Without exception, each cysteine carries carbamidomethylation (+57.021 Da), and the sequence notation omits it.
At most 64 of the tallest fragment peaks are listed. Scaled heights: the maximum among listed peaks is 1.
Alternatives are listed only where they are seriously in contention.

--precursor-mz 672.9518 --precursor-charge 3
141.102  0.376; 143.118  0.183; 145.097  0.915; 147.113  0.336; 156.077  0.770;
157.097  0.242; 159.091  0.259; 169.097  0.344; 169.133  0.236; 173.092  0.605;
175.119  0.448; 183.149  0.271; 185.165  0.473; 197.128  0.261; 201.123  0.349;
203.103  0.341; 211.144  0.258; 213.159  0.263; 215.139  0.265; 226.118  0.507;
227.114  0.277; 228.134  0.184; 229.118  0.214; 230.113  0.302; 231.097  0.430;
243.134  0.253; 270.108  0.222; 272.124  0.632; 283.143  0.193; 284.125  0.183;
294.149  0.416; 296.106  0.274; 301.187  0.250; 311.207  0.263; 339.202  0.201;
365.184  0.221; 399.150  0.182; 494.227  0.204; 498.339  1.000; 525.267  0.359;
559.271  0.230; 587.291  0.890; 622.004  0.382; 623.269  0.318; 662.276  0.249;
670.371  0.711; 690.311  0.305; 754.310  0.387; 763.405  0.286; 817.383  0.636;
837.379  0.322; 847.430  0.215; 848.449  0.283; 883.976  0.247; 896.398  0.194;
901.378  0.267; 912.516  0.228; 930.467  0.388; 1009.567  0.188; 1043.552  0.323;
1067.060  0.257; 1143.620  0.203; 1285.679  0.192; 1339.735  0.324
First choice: TEATGYGLCYFMEEAM(ox)K
P(correct): 99%
Elemental formula: C87H129N19O30S3
Calculated monoisotopic mass: 2015.8315 Da
Precursor error: +1.0 ppm
Share of listed intensity explained: 20%
Bond coverage: 8 of 16
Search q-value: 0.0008
Protein match: Glutamate dehydrogenase (Cthe_0374, A3DCD3)
Position in protein: 205-221
Species: Acetivibrio thermocellus
Order not fixed by the main ion series: T1-E2, A3-Y6, G7-Y10, M12-E13
Identified fragments:
ion	m/z
b_2	231.097
y_2	294.149
y_6	754.310
a_2	203.103
y_1	147.113
y_7-CH4SO	837.379
b_6	623.269
y_6-CH4SO	690.311
y_7	901.378
y_3-CH4SO	301.187
b_7-H2O	662.276
y_5-CH4SO	559.271
y_3	365.184
y_4	494.227
b_3-H2O	284.125

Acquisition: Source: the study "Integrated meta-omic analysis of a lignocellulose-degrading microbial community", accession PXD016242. The protein sample was treated with trypsin for digestion. Instrument: Q Exactive (fragmentation by HCD).